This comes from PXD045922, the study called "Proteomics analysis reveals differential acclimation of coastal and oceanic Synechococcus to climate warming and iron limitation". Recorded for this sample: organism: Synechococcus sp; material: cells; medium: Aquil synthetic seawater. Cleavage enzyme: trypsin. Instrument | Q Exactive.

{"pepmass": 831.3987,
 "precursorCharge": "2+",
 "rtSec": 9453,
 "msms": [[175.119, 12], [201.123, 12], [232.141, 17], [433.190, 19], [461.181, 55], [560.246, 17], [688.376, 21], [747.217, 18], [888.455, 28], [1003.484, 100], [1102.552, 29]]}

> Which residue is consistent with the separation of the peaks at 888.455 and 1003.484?
With a residue mass of 115.027, aspartate (D) matches the gap of 115.029.

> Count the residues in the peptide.
Its length is 14 residues.

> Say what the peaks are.
175.119 (y1 +R), 232.141 (y2 +G), 688.376 (y6), 888.455 (y8 +AE), 1003.484 (y9 +D), 1102.552 (y10 +V), 461.181 (b3 +[Gln->pyro-Glu]-QWY), 560.246 (b4 +V), 433.190 (a3)

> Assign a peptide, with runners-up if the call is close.
[Gln->pyro-Glu]-QWYVVDAENQTLGR
Certainty: confident

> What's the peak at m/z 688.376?
That peak, m/z 688.376, is y6: the last 6 residues (NQTLGR), charge 1+.

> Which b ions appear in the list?
b3 and b4.

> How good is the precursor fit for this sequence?
Against the calculated m/z of 831.3995, the error is -1.0 ppm.

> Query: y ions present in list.
y1, y2, y6, y8, y9 and y10.